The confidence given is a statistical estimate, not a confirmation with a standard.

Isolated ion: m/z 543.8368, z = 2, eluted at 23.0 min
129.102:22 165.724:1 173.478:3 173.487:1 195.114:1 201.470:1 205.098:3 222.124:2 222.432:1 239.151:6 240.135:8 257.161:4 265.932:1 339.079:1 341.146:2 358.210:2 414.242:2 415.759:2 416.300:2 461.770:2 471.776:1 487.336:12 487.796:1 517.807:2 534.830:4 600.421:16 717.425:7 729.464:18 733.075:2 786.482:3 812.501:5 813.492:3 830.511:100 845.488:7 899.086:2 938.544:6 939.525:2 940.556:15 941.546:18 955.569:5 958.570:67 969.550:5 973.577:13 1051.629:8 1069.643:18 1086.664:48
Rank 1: KQTEIAKRL (confidence 99%)
Precursor error: +3.1 ppm
Peak labels: y7 = 830.511, y8 = 958.570, prec = 1086.664, y8-NH3 = 941.546, y6 = 729.464, y5 = 600.421, y8-H2O = 940.556, y4 = 487.336, b2-NH3 = 240.135, b8-NH3 = 938.544, b2-H2O = 239.151, b8 = 955.569, y7-H2O = 812.501, b2 = 257.161, prec-H2O(2+) = 534.830, y7-NH3 = 813.492, y3 = 416.300, y7(2+) = 415.759, b3 = 358.210

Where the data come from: The sample comes from Homo sapiens. Prep note: protease digestion skipped. Mass spectrometer used: Orbitrap Fusion.